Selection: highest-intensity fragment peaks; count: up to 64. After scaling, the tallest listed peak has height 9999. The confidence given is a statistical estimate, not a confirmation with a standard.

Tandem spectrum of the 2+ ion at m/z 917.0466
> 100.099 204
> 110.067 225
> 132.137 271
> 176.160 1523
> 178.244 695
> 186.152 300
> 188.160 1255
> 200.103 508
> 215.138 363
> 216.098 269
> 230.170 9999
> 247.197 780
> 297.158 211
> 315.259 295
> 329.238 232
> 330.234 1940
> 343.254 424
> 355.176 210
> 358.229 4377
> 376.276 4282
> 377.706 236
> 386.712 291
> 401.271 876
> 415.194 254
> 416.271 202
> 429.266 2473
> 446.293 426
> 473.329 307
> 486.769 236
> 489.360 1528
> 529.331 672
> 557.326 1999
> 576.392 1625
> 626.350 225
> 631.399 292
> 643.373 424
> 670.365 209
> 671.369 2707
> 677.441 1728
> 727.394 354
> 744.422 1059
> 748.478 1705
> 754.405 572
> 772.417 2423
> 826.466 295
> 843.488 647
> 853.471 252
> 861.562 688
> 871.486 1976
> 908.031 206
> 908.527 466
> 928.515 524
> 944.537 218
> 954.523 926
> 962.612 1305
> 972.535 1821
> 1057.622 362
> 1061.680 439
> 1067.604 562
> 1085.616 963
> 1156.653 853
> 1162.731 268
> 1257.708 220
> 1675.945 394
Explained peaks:
376.276  y1
489.360  y2
576.392  y3
677.441  y4
748.478  y5
861.562  y6
962.612  y7
1061.680  y8
1162.731  y9
358.229  b1
429.266  b2
557.326  b3
671.369  b4
772.417  b5
871.486  b6
972.535  b7
1085.616  b8
1156.653  b9
1257.708  b10
754.405  b5-H2O
853.471  b6-H2O
954.523  b7-H2O
1067.604  b8-H2O
330.234  a1
401.271  a2
529.331  a3
643.373  a4
744.422  a5
843.488  a6
944.537  a7
1057.622  a8
908.527  prec-NH3^2
200.103  internal AQ
215.138  internal TL
216.098  internal NT
415.194  internal AQNT
230.170  tag ion
Candidates:
#1 [TMT6plex]-QAQNTVTLATSIK[TMT6plex] | 99%
Molecular formula: C74[13C]8H143N19[15N]2O25
Share of listed intensity explained: 83%
Protein match: Citramalyl-CoA lyase, mitochondrial (CLYBL, Q8N0X4)
Position in protein: 326-338
Organism: Homo sapiens
Measured neutral mass: 1832.079 Da
Stretches of unproven order: none

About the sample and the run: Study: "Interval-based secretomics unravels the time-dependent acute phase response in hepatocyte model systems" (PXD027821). Sample origin: Homo sapiens. Proteins were digested with trypsin. MS/MS acquired on Q Exactive.